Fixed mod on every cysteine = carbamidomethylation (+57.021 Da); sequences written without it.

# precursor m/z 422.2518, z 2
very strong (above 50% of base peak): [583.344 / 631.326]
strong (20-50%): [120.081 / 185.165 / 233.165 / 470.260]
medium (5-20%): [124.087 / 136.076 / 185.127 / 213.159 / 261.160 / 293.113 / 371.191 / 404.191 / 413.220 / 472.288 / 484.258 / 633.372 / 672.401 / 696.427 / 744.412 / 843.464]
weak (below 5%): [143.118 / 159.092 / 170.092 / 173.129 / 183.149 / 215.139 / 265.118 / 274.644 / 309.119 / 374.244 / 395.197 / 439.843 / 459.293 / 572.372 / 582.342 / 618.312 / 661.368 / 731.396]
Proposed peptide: FLLVGER[Label:13C(6)15N(4)] - almost certain
Modifications: a heavy SILAC label on R7
Calculated monoisotopic mass: 842.4890 Da
Precursor mass error: +0.1 ppm
Intensity explained: 51%
Taxon: Homo sapiens
Precursor neutral mass: 842.489 Da
Labelled peaks: {"185.127": "y1 +R[Label:13C(6)15N(4)]", "371.191": "y3 +GE", "470.260": "y4 +V", "583.344": "y5 +L", "696.427": "y6 +L", "261.160": "b2 +FL", "374.244": "b3 +L", "233.165": "a2", "185.165": "LV-CO internal", "213.159": "LV internal", "120.081": "imm. F"}

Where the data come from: Origin (species): Homo sapiens. Proteins were subjected to digestion with trypsin. Acquisition was done on Orbitrap Fusion Lumos. Fragments with a clear isotope pattern were recalculated as singly charged ions.